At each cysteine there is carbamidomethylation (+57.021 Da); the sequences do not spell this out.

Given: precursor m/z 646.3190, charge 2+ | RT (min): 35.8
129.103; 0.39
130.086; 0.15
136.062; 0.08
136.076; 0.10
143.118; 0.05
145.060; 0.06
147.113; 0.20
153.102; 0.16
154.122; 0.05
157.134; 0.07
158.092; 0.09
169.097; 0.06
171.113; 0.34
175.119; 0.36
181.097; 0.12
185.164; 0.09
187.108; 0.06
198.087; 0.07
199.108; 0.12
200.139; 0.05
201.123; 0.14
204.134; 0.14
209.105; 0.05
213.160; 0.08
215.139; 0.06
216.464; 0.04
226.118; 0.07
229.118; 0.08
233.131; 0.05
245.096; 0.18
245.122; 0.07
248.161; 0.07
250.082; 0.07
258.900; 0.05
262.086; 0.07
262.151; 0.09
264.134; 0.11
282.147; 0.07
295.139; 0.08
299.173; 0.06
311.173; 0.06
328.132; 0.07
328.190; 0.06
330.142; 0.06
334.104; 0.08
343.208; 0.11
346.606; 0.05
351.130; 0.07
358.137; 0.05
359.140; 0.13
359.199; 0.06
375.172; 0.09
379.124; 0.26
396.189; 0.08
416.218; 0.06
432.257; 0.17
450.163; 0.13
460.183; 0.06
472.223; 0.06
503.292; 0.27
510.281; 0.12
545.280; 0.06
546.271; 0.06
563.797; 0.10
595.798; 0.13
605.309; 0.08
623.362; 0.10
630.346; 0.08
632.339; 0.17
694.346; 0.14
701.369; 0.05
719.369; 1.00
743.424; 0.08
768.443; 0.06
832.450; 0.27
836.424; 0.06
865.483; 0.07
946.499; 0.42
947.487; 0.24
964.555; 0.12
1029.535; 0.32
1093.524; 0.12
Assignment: TPM[+15.9949]NISEAGISR - 99%
Elemental formula: C52H90N16O20S
Monoisotopic mass: 1290.6238 Da
Intensity explained: 47%
Bonds covered: 10 of 11
Order not fixed by the main ion series: G9-I10
Peaks accounted for: {"158.092": "y1-NH3", "171.113": "a2", "175.119": "y1", "181.097": "b2-H2O", "199.108": "b2", "245.122": "y2-NH3", "262.151": "y2", "282.147": "b3-CH4SO", "328.132": "b3-H2O", "359.140": "int(PM[+15.9949]N)", "375.172": "int(M[+15.9949]NI)", "396.189": "b4-CH4SO", "432.257": "y4", "460.183": "b4", "472.223": "int(PM[+15.9949]NI)", "503.292": "y5", "563.797": "y11-CH4SO++", "595.798": "y11++", "632.339": "y6", "701.369": "y7-H2O", "719.369": "y7", "832.450": "y8", "946.499": "y9", "1029.535": "y10-CH4SO", "1093.524": "y10"}

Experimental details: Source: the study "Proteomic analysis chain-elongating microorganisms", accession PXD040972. Cell pellets lysed by bead beating in TEAB/NaDOC/B-PER, TCA precipitation, reduction, alkylation, trypsin digestion, HLB SPE; nanoLC C18 (EASY-nLC 1200) with Q Exactive Plus Orbitrap, DDA top 10, label-free quantification. Sample conditions: organism: Clostridium kluyveri-dominated enrichment culture; material: cell pellet; medium: mineral medium. Digestion of the proteins employed trypsin. Frag. method: HCD.